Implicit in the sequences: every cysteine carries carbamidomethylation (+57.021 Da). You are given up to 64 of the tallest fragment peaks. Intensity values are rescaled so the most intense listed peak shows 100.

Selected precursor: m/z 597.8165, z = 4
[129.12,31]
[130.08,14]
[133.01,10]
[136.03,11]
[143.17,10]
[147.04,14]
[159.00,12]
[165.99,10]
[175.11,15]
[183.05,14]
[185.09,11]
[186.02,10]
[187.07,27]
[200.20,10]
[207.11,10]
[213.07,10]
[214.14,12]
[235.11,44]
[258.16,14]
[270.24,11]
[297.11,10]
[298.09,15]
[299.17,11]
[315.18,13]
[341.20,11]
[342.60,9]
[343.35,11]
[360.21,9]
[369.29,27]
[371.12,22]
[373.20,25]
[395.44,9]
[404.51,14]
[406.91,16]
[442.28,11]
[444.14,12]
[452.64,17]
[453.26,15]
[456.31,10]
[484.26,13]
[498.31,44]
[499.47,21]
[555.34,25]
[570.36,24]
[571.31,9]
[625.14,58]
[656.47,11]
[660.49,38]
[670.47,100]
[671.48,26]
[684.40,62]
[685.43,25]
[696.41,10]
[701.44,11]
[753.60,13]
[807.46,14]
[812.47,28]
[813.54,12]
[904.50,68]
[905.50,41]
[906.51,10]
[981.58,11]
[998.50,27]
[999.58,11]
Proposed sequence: RLVEGEQADAAGSSLPHPTVPTR (confident, 99%)
Modifications: none
Theoretical neutral mass: 2387.2193 Da
Share of listed intensity explained: 58%
Backbone bonds with an ion: 15 of 22
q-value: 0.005
Observed mass: 2387.237 Da
Stretches of unproven order: R1-L2, G12-L15, P18-V20, P21-T22
What each peak is:
[129.12,31] (a1)
[130.08,14] (?)
[133.01,10] (?)
[136.03,11] (?)
[143.17,10] (?)
[147.04,14] (?)
[159.00,12] (?)
[165.99,10] (?)
[175.11,15] (y1)
[183.05,14] (?)
[185.09,11] (?)
[186.02,10] (?)
[187.07,27] (?)
[200.20,10] (?)
[207.11,10] (?)
[213.07,10] (?)
[214.14,12] (?)
[235.11,44] (?)
[258.16,14] (y2-H2O)
[270.24,11] (b2)
[297.11,10] (?)
[298.09,15] (?)
[299.17,11] (?)
[315.18,13] (?)
[341.20,11] (a3)
[342.60,9] (?)
[343.35,11] (?)
[360.21,9] (?)
[369.29,27] (b3)
[371.12,22] (?)
[373.20,25] (y3)
[395.44,9] (?)
[404.51,14] (?)
[406.91,16] (b7 2+)
[442.28,11] (b8 2+)
[444.14,12] (?)
[452.64,17] (?)
[453.26,15] (?)
[456.31,10] (?)
[484.26,13] (?)
[498.31,44] (b4)
[499.47,21] (?)
[555.34,25] (b5)
[570.36,24] (?)
[571.31,9] (?)
[625.14,58] (y12 2+)
[656.47,11] (?)
[660.49,38] (y13 2+)
[670.47,100] (y6)
[671.48,26] (y6 iso1)
[684.40,62] (b6)
[685.43,25] (b6 iso1)
[696.41,10] (?)
[701.44,11] (?)
[753.60,13] (y15 2+)
[807.46,14] (y7)
[812.47,28] (b7)
[813.54,12] (b7 iso1)
[904.50,68] (y8)
[905.50,41] (y8 iso1)
[906.51,10] (?)
[981.58,11] (?)
[998.50,27] (b9)
[999.58,11] (?)

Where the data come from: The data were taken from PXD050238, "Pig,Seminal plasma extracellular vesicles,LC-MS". The sample was obtained from Sus scrofa domesticus. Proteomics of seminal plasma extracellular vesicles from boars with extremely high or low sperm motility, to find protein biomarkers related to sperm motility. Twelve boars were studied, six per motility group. Recorded for this sample: strain: Yorkshire; material: seminal plasma extracellular vesicles; extract: ultracentrifugation-isolated vesicles, urea lysis, FASP trypsin digest. Proteins were subjected to digestion with trypsin. Instrument: Orbitrap Fusion, HCD. Expect fragment mass errors of up to 0.5 m/z.